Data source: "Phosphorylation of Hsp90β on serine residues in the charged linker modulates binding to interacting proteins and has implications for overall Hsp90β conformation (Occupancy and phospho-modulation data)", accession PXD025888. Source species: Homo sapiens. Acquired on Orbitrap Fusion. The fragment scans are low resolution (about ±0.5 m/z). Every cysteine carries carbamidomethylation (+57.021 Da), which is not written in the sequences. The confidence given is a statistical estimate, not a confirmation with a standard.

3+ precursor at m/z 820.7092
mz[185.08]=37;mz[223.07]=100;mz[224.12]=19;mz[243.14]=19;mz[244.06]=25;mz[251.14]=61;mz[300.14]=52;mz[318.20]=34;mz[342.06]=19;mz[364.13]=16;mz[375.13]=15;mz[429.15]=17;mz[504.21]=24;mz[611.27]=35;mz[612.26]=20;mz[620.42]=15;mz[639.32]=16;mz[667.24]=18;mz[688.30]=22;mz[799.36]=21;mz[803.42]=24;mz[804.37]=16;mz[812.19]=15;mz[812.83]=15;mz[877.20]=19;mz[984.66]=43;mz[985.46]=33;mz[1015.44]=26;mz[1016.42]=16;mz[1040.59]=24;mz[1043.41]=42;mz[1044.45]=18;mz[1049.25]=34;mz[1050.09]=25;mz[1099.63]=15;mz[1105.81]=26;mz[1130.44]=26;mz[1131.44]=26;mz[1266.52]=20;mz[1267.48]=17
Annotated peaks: none
Shortlist: none found